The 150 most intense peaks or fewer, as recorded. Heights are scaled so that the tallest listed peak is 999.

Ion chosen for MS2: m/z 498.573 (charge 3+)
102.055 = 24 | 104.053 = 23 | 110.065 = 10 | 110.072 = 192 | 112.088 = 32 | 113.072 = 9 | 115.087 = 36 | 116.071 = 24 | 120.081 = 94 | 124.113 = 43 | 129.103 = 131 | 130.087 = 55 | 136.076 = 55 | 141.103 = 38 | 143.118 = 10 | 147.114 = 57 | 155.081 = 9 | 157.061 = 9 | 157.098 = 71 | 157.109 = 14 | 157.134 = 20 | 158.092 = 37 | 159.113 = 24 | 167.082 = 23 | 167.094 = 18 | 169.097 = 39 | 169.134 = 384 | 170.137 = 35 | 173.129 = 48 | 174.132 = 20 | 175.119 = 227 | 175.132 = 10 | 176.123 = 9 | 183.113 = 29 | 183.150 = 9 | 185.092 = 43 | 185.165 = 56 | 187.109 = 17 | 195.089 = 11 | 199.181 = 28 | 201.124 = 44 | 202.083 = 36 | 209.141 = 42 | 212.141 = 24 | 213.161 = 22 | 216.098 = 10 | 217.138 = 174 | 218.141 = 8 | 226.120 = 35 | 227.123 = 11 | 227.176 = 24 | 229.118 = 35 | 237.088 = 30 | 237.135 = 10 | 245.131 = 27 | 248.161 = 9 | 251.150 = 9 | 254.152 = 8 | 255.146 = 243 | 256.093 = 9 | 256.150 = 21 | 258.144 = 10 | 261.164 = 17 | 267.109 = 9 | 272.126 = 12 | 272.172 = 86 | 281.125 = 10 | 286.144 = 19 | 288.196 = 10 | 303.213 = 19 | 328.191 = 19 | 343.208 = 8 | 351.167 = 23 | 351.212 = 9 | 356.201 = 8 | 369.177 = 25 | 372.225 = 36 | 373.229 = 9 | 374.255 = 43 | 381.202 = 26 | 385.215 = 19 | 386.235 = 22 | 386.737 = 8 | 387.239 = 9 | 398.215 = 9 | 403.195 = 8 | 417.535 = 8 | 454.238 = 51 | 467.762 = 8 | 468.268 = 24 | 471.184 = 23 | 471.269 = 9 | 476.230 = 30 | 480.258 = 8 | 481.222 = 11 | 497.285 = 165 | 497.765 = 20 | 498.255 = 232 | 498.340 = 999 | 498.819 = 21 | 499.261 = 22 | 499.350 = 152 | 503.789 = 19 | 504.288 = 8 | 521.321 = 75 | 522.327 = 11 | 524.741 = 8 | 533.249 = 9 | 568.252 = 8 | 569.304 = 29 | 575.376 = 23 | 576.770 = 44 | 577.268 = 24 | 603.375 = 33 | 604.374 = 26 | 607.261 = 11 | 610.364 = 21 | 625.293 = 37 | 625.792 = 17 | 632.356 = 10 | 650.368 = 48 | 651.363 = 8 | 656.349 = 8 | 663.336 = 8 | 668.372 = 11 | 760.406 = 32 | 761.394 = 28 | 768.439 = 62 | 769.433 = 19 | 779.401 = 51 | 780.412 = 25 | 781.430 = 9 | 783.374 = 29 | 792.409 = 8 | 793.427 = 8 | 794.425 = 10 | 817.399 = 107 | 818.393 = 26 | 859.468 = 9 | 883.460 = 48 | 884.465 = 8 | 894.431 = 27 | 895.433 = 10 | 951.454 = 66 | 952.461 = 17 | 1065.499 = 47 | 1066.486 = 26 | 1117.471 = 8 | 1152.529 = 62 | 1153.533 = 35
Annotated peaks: 102.055 imm E; 104.053 imm M; 112.088 imm R-NH3; 120.081 imm F; 157.109 y1-H2O; 158.092 y1-NH3; 175.119 y1; 176.123 y1 isotope; 217.138 a2; 218.141 a2 isotope; 245.131 b2; 261.164 y4^2+; 303.213 y2; 374.255 y3; 381.202 y6-H2O^2+; 471.184 internal-PSNGD; 476.230 y8^2+; 521.321 y4; 522.327 y4 isotope; 524.741 y9-NH3^2+; 533.249 y9^2+; 568.252 y10-NH3^2+; 576.770 y10^2+; 577.268 y10^2+ isotope; 625.293 y11^2+; 625.792 y11^2+ isotope; 632.356 y5-H2O; 650.368 y5; 761.394 y6-H2O; 779.401 y6; 894.431 y7; 895.433 y7 isotope; 951.454 y8; 952.461 y8 isotope; 1065.499 y9; 1152.529 y10; 1153.533 y10 isotope
Top hit: LMPSNGDEEFAKR
ID confidence: confident
Other candidates: none in contention
PTMs: none; Calculated mass: 1492.6980 Da; Explained intensity: 23%; Bonds covered: 11 of 12; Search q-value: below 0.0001; Source protein: UTP--glucose-1-phosphate uridylyltransferase (NCU02797, Q7SEL5); Protein positions: 13-25; Residues the ladder does not order: L1-M2

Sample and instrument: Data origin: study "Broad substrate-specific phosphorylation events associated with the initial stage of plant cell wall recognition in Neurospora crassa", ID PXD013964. The biological source of the sample is Neurospora crassa. The sample: strain: FGSC 2489; genotype: wild type; medium: Vogel's salts, pre-grown on 2% sucrose; treatment: cellobiose; dose: 0.5%; time: 2 minute. Protease for the digest: trypsin. Measurements were performed with Q Exactive as the instrument.